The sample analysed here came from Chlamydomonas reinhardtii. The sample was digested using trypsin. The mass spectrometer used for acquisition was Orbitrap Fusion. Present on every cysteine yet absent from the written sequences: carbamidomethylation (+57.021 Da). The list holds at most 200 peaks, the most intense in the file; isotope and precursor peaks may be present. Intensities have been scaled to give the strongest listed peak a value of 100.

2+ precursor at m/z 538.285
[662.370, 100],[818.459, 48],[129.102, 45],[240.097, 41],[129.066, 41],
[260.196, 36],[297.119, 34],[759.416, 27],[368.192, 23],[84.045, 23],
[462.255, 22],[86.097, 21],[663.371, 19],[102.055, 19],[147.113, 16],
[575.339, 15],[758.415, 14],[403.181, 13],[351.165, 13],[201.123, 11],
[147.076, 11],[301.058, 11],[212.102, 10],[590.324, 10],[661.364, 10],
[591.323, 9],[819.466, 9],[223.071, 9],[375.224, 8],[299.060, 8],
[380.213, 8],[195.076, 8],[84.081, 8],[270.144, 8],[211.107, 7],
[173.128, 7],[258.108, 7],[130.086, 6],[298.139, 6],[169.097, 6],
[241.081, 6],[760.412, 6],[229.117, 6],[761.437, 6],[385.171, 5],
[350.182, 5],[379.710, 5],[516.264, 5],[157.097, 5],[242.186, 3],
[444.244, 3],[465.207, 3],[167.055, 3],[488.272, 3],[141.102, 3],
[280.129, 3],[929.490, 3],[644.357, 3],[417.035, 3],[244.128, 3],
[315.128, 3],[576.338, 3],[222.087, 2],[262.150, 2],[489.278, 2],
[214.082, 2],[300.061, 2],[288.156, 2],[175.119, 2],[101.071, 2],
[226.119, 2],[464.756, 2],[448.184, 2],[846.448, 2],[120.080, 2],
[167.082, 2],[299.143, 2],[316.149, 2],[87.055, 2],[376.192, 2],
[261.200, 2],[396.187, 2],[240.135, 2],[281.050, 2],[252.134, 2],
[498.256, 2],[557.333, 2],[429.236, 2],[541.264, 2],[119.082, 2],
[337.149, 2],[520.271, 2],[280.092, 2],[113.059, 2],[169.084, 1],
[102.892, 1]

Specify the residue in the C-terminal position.
Lysine, symbol K.

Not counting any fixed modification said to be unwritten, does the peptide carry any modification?
No, none.

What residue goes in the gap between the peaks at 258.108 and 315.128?
A difference of 57.020 is observed; it matches glycine (G), residue mass 57.021.

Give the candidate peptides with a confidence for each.
EQGVSLSDLK 0.99

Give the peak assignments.
y6 (662.37); y8 (818.46); y1-H2O (129.10); b2-H2O (240.10); y2 (260.20); b3-H2O (297.12); immonium E-H2O (84.05); y4 (462.26); immonium L/I (86.10); y6 M+1 (663.37); a1 (102.06); y1 (147.11); y5 (575.34); int(SLSD) (403.18); int(SL) (201.12); y8 M+1 (819.47); y3 (375.22); immonium K-NH3 (84.08); int(SLS-H2O) (270.14); int(SL-CO) (173.13); b2 (258.11); y1-NH3 (130.09); int(LSD-H2O) (298.14); b2-NH3 (241.08); int(DL) (229.12); y7 (761.44); int(GV) (157.10); y2-H2O (242.19); y4-H2O (444.24); y9-NH3 (929.49); y6-H2O (644.36); int(GVS) (244.13); b3 (315.13); y5 M+1 (576.34); int(SLS) (288.16); immonium Q (101.07); int(GVS-H2O) (226.12); y9-H2O²⁺ (464.76); int(LSD-H2O) M+1 (299.14); int(LSD) (316.15); y2 M+1 (261.20); b4-H2O (396.19); y5-H2O (557.33); int(LSDL) (429.24)